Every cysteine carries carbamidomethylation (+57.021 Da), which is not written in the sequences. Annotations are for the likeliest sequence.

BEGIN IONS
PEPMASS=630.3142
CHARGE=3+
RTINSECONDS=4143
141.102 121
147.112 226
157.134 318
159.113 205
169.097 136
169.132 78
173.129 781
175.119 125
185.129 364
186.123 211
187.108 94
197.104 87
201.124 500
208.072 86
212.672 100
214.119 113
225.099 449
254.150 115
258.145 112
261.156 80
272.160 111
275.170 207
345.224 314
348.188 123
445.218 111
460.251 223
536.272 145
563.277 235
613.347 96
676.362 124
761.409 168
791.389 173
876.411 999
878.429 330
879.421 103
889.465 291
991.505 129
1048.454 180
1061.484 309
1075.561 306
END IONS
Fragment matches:
147.112  y1+ +K
348.188  y4+ +GGS
563.277  y6+ +SQ
676.362  y7+ +I
791.389  y8+ +D
878.429  y9+ +S
991.505  y10+ +L
225.099  b2+ +SH
197.104  a2+
Likeliest peptide: SHTSLKDELSDISQGGSK
How sure: high
Next best: n/a
Molecular formula: C77H129N23O32
Calculated mass: 1887.9174 Da
Precursor error: +1.8 ppm
Explained intensity: 21%
Bonds covered: 8 of 17
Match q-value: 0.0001
Protein: C-Jun-amino-terminal kinase-interacting protein 4 (Spag9, E9PSJ4)
Taxon: Rattus norvegicus
Stretches of unproven order: S1-H2, T3-E8, S13-Q14, G15-S17

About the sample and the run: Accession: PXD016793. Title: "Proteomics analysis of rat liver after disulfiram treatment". Organism: Rattus norvegicus. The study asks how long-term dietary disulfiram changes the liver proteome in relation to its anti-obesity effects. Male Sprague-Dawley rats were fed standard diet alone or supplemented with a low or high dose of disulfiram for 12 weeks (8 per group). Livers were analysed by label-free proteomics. The sample: strain: Sprague-Dawley; material: liver; treatment: disulfiram; dose: 100 mg/kg body weight; medium: standard diet; time: 12 weeks. Proteolytic enzyme: trypsin. Which instrument and fragmentation? Q Exactive and HCD.